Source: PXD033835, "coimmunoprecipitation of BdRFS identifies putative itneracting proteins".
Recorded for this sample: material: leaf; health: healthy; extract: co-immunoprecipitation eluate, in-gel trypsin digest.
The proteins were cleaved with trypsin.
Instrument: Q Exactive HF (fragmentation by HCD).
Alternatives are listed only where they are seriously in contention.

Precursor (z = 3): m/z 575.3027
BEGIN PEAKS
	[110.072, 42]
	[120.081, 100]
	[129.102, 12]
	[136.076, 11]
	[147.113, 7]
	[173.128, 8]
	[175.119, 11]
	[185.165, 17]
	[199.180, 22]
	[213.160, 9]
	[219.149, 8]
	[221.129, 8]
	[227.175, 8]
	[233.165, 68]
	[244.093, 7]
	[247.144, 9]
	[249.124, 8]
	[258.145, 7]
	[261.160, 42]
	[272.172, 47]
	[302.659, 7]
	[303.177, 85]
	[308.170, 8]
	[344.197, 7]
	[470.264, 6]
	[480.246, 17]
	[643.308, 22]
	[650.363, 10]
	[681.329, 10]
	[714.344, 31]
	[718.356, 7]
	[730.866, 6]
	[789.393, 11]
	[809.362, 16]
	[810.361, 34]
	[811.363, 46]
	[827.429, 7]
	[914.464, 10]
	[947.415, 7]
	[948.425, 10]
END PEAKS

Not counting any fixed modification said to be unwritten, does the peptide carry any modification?
No, nothing to report.

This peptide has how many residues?
The peptide is 16 residues long.

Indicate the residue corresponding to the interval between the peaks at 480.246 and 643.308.
The observed gap, 163.062, agrees with the residue mass of tyrosine (Y), 163.063.

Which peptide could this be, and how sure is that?
IINEPTAASLAYGFEK - confident

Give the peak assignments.
imm(F) (120.081) | y1-H2O+ (129.102) | imm(Y) (136.076) | y1+ (147.113) | a2+ (199.180) | b2+ (227.175) | y2-H2O+ (258.145) | b4+ (470.264) | y4+ (480.246) | y5+ (643.308) | y6+ (714.344) | y7+ (827.429) | y8+ (914.464)